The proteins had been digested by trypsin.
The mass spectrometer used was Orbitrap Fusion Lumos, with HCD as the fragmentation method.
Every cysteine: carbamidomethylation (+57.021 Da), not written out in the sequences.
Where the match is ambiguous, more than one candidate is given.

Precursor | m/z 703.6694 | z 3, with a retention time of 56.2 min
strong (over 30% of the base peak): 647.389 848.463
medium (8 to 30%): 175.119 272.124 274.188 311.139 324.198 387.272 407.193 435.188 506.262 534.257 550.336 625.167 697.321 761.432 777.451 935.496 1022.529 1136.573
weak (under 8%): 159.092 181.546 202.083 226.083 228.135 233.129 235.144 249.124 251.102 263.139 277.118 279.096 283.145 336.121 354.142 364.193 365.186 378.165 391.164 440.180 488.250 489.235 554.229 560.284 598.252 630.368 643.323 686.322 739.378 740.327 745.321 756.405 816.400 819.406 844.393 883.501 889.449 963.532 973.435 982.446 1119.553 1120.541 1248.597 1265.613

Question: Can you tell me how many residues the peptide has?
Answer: Peptide length = 18 residues.

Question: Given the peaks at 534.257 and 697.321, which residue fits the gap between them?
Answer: The step is 163.064; tyrosine (Y) has residue mass 163.063 and matches it.

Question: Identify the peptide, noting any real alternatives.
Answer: VGDYVYFENSSSNPYLVR [almost certain, 99%]

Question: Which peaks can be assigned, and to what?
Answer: 647.389 y5, 848.463 y7, 935.496 y8, 761.432 y6, 435.188 b4, 272.124 b3, 534.257 b5, 407.193 a4, 1136.573 y10, 1022.529 y9, 324.198 y5 2+, 175.119 y1, 550.336 y4, 387.272 y3, 506.262 a5, 274.188 y2, 311.139 internal YF, 697.321 b6, 283.145 internal YF-CO, 235.144 internal YV-CO, 1265.613 y11, 277.118 internal FE, 1248.597 y11-NH3, 336.121 internal GDY, 251.102 internal DY-CO, 263.139 internal YV, 973.435 b8, 440.180 internal YFE, 488.250 internal NPYL, 554.229 internal YFEN, 816.400 a7, 378.165 internal DYV, 844.393 b7, 202.083 internal NS, 249.124 internal FE-CO, 630.368 y5-NH3, 279.096 internal DY, 391.164 internal FEN, 1119.553 y10-NH3

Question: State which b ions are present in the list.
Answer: b3, b4, b5, b6, b7 and b8.

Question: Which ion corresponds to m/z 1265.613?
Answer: The signal at m/z 1265.613 is annotated y11: the last 11 residues (ENSSSNPYLVR), charge 1+.